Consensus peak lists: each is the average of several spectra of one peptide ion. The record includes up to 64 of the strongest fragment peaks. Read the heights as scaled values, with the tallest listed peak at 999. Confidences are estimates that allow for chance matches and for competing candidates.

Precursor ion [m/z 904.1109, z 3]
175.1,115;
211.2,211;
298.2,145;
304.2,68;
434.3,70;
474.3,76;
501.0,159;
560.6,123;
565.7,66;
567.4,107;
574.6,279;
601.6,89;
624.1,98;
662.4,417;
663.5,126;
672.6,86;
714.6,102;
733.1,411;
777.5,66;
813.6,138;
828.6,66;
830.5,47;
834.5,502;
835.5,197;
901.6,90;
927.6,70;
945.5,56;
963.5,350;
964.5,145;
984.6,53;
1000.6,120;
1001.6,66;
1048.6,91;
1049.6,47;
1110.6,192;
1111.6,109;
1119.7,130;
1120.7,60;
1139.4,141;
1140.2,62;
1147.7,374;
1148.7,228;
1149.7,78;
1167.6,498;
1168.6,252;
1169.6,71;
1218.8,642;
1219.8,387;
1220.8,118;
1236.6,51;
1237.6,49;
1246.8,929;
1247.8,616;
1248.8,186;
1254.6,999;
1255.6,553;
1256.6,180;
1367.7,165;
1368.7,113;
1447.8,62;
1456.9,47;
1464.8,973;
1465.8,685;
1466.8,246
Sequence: VGYNPDK[Acetyl]IAFVPISGFEGDNMIER
Estimated probability: 60%
Also possible: [Acetyl]-VGYNPDKIAFVPISGFEGDNMIER - 40%
These differ only in where the modification sits.
Annotation, assuming the first:
175.1 y1
304.2 y2
662.4 y5
777.5 y6
834.5 y7
963.5 y8
1110.6 y9
1167.6 y10
1254.6 y11
1367.7 y12
1464.8 y13
733.1 y13²⁺
1139.4 y20²⁺
434.3 b4
1000.6 b9
501.0 b9²⁺
574.6 b10²⁺
1246.8 b11
624.1 b11²⁺
672.6 b12²⁺
1456.9 b13
945.5 y8-H2O
1236.6 y11-H2O
1447.8 y13-NH3
901.6 a8
1119.7 a10
1218.8 a11
1147.7 b10 or b21²⁺
663.5 y5 isotope
835.5 y7 isotope
964.5 y8 isotope
1001.6 b9 isotope
1111.6 y9 isotope
1168.6 y10 isotope
1247.8 b11 isotope
1255.6 y11 isotope
1368.7 y12 isotope
1465.8 y13 isotope

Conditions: Source species: Zea mays. Peptides were fragmented with HCD. Fragment masses are of low resolution, good to about 0.5 m/z.